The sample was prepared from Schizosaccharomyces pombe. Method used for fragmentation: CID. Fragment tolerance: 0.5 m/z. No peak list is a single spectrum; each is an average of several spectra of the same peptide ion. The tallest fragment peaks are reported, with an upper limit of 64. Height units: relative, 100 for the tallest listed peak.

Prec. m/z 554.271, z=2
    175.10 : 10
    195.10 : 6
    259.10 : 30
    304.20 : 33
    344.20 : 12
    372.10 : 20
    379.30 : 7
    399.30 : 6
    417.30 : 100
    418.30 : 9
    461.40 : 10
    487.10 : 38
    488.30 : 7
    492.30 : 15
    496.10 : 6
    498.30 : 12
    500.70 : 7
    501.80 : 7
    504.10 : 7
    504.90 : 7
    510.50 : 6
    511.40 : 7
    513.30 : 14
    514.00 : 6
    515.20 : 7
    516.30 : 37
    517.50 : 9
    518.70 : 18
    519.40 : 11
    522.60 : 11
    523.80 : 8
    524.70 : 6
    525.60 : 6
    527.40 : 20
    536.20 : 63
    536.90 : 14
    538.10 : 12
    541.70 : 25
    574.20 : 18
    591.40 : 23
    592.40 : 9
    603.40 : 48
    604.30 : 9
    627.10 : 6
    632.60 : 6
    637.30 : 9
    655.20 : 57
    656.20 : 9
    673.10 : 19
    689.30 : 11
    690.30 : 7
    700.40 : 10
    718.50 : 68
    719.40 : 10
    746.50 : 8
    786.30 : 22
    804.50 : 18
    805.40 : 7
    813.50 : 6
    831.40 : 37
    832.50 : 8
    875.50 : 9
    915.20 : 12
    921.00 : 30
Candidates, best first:
- EM[+15.9949]IDSVLER	99%
Elemental formula: C45H78N12O18S
Monoisotopic mass: 1106.5278 Da
Share of listed intensity explained: 47%
Bond coverage: 7 of 8
Source protein: Tubulin alpha-1 chain (nda2, P04688)
Position in protein: 117-125
Taxon: Schizosaccharomyces pombe
Order taken from the database: E1-M2
Marked peaks:
ion	m/z
y1	175.10
b2-H2O	259.10
y2	304.20
b3-H2O	372.10
y3-H2O	399.30
y3	417.30
y3 M+1	418.30
y4-H2O	498.30
y4	516.30
b5-H2O	574.20
y5	603.40
y5 M+1	604.30
y6-H2O	700.40
y6	718.50
y6 M+1	719.40
b7-H2O	786.30
b7	804.50
b7 M+1	805.40
y7-H2O	813.50
y7	831.40
y7 M+1	832.50